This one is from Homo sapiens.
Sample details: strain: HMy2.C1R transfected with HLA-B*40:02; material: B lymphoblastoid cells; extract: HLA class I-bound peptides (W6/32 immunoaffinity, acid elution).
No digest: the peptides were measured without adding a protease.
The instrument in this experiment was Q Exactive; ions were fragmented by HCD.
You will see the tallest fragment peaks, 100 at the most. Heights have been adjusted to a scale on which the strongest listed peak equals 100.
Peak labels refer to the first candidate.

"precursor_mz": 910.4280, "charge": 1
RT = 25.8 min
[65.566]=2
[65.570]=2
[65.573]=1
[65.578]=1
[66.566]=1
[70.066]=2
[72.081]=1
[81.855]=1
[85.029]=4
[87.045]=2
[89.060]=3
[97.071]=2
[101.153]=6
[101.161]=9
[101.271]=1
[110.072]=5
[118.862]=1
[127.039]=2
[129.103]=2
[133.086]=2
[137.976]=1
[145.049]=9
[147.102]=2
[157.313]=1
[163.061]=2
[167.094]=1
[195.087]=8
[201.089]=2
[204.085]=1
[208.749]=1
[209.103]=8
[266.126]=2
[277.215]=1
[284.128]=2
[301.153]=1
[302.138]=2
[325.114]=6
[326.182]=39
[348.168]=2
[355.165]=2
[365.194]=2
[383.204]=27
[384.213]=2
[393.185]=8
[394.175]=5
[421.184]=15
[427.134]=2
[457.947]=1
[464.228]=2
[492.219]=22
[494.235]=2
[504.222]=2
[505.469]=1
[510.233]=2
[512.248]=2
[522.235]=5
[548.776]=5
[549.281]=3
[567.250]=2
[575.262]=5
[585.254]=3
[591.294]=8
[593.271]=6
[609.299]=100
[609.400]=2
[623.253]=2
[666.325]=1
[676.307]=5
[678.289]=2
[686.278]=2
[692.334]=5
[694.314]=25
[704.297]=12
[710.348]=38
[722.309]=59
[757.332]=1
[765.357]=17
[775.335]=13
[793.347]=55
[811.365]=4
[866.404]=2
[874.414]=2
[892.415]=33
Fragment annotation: 326.182 is y3; 383.204 is y4; 512.248 is y5; 609.299 is y6; 710.348 is y7; 201.089 is b2; 302.138 is b3; 585.254 is b6; 722.309 is b7; 793.347 is b8; 365.194 is y4-H2O; 494.235 is y5-H2O; 591.294 is y6-H2O; 692.334 is y7-H2O; 567.250 is b6-H2O; 704.297 is b7-H2O; 775.335 is b8-H2O; 694.314 is a7; 765.357 is a8; 892.415 is prec-H2O; 167.094 is internal GH-CO; 195.087 is internal GH; 209.103 is internal HA; 266.126 is internal GHA; 421.184 is internal PEGH; 492.219 is internal PEGHA; 70.066 is imm. P; 72.081 is imm. V; 110.072 is imm. H
Call: AETPEGHAV
Assignment confidence: high, 99%
Elemental formula: C38H59N11O15 | Monoisotopic mass: 909.4192 Da | Matched intensity: 77% | Bond coverage: 7 of 8 | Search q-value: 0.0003 | From protein: DNA-directed RNA polymerase II subunit RPB2 (POLR2B, P30876) | Residues: 512-520 | Species: Homo sapiens